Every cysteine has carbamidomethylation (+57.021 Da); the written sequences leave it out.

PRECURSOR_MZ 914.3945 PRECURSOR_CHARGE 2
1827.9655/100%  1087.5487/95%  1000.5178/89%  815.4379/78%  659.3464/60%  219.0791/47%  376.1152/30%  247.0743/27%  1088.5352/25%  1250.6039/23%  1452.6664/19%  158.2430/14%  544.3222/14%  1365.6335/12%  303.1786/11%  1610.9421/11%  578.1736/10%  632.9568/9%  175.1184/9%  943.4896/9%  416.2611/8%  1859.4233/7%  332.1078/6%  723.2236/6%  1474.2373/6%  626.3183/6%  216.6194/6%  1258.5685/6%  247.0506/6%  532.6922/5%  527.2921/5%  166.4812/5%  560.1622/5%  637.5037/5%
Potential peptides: {"DMESDYSGQGVDQLQR": 0.99}
Modified residues: none
Chemical formula: C73H114N22O31S
Theoretical neutral mass: 1826.7741 Da
Precursor error: +0.2 ppm
Cleavages seen: 13 of 15
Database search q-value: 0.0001
From protein: Thymidylate synthase (TYMS, P04818)
Protein positions: 148-163
Residues whose order the peaks leave open: D1-M2, G10-V11
Matched peaks: {"175.1184": "y1", "303.1786": "y2", "416.2611": "y3", "544.3222": "y4", "659.3464": "y5", "815.4379": "y7", "943.4896": "y8", "1000.5178": "y9", "1087.5487": "y10", "1250.6039": "y11", "1365.6335": "y12", "1452.6664": "y13", "247.0743": "b2", "376.1152": "b3", "578.1736": "b5", "527.2921": "y4-NH3", "560.1622": "b5-H2O", "723.2236": "b6-H2O", "219.0791": "a2", "332.1078": "int(ESD)"}

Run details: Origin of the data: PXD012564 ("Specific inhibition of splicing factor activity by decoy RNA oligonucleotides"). The sample was prepared from Homo sapiens. The peptides result from digestion with trypsin. Data were collected on Q Exactive. Fragment m/z values are singly charged equivalents where a charge could be assigned, and as recorded otherwise.